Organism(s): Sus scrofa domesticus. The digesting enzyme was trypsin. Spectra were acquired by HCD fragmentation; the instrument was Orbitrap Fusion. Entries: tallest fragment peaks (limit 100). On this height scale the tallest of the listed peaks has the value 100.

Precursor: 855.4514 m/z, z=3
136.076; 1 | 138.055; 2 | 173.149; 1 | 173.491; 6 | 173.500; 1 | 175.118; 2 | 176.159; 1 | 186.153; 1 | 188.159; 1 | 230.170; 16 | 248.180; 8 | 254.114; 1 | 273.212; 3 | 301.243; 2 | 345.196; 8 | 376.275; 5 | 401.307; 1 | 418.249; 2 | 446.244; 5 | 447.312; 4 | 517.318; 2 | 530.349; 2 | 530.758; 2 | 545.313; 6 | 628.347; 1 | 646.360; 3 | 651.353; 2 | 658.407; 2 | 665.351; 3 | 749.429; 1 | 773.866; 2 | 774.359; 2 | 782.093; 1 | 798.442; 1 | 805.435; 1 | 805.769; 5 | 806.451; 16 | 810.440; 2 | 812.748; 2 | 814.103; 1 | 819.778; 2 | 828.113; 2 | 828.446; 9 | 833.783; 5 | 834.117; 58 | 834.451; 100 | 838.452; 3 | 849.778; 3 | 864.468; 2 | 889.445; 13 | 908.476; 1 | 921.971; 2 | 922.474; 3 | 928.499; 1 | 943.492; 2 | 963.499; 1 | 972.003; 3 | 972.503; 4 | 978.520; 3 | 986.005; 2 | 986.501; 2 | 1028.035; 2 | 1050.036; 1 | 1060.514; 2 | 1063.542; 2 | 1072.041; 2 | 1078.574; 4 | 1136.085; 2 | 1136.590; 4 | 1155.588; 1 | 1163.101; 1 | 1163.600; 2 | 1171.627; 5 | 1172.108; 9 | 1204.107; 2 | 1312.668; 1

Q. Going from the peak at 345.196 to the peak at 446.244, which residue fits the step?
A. Observed 101.048, residue mass 101.048, matched to threonine (T).

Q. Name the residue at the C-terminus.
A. The residue is lysine (K).

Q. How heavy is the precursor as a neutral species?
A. 2563.332 Da, which is the difference m/z − 1.00728 multiplied by 3.

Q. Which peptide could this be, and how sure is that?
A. (tmt)-DTVTQDNGIRPSSLEQM(ox)AK(tmt) (0.99)

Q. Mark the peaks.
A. [(230.170, "intact tag"), (345.196, "b(1)"), (376.275, "y(1)"), (418.249, "a(2)"), (446.244, "b(2)"), (447.312, "y(2)"), (517.318, "a(3)"), (530.349, "y(3)-64"), (545.313, "b(3)"), (628.347, "b(4)-18"), (646.360, "b(4)"), (658.407, "y(4)-64"), (665.351, "b(10)^2"), (806.451, "y(13)-64^2"), (834.117, "p-64^3"), (834.451, "p-64^3 iso1"), (838.452, "y(13)^2"), (849.778, "p-17^3"), (889.445, "b(6)"), (921.971, "b(15)^2"), (922.474, "b(15)^2 iso1"), (986.005, "b(16)^2"), (986.501, "b(16)^2 iso1"), (1060.514, "b(8)"), (1155.588, "b(9)-18"), (1312.668, "b(10)-17")]

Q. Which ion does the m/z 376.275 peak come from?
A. m/z 376.275 is assigned as y(1), that is, the last residue (K), charge 1+.